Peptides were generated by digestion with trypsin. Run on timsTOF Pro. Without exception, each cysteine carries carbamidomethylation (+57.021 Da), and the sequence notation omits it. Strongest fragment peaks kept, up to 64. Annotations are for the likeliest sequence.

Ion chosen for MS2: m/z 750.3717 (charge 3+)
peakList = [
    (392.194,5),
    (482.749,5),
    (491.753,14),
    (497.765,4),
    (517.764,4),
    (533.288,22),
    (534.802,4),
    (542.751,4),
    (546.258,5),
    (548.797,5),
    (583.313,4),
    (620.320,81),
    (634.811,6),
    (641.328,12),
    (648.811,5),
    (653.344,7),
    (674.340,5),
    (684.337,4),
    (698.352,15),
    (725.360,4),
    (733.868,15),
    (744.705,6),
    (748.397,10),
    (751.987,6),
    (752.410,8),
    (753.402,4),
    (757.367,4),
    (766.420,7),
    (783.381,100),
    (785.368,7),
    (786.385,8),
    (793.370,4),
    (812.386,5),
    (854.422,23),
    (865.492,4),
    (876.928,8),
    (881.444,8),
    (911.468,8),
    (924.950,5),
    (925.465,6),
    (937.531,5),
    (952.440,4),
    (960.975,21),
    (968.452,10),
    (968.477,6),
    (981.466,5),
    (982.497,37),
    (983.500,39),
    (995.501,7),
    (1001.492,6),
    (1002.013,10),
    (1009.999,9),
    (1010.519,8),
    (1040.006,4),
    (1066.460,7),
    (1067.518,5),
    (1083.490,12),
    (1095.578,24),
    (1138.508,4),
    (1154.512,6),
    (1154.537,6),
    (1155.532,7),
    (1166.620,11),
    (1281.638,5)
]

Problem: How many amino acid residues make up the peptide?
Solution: Residues: 20.

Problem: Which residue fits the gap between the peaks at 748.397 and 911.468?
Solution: Spacing 163.071 -> tyrosine (Y), residue mass 163.063.

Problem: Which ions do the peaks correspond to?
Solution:
* 533.29 = y4
* 620.32 = y5
* 783.38 = y6
* 392.19 = y6++
* 854.42 = y7
* 968.45 = y8
* 1083.49 = y9
* 1154.54 = y10
* 924.95 = y16++
* 1010.00 = y18++
* 748.40 = b7
* 911.47 = b8
* 982.50 = b9
* 491.75 = b9++
* 1095.58 = b10
* 1166.62 = b11
* 1281.64 = b12
* 641.33 = b12++
* 698.35 = b13++
* 733.87 = b14++
* 981.47 = b18++
* 1066.46 = y9-NH3
* 1001.49 = y18-NH3++
* 482.75 = b9-H2O++
* 725.36 = b14-NH3++
* 744.71 = parent-NH3+++
* 983.50 = b9 isotope
* 1155.53 = y10 isotope

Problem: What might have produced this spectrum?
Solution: TEVAPHLYAIADNAYSNMLR [firm, 99%]